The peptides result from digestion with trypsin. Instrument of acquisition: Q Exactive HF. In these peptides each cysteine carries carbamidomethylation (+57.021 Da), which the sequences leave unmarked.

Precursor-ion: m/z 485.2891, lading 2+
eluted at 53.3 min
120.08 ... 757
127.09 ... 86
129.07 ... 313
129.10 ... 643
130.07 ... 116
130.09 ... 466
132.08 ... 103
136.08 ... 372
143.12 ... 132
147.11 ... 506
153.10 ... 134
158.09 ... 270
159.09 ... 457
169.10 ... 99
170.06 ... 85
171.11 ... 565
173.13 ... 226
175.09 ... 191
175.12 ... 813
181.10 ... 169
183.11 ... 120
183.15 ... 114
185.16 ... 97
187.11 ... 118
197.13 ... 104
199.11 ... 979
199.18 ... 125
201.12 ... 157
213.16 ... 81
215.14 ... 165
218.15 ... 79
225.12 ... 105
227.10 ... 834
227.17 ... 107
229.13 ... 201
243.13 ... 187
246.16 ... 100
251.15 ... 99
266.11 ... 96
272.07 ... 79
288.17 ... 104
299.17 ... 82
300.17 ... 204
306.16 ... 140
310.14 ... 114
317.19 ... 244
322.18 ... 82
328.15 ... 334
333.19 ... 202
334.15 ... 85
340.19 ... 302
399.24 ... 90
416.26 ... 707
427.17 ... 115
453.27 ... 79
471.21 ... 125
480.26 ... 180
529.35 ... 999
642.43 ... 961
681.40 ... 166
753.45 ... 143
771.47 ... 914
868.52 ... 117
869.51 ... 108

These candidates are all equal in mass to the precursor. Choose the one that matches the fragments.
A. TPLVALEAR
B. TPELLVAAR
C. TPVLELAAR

B: TPELLVAAR. b and y ions matched: 5 for A, 10 for B and 6 for C.

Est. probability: 99%
Fragment ions: y1-NH3 = 158.09, a2 = 171.11, y1 = 175.12, b2-H2O = 181.10, int(LV-CO) = 185.16, b2 = 199.11, int(LL-CO) = 199.18, int(LV) = 213.16, int(EL-CO) = 215.14, int(EL-H2O) = 225.12, int(PE) = 227.10, int(LL) = 227.17, y2-NH3 = 229.13, int(EL) = 243.13, y2 = 246.16, y3-NH3 = 300.17, b3-H2O = 310.14, y3 = 317.19, b3 = 328.15, int(PEL) = 340.19, y4-NH3 = 399.24, y4 = 416.26, int(PELL) = 453.27, y5 = 529.35, y6 = 642.43, y7 = 771.47, y8 = 868.52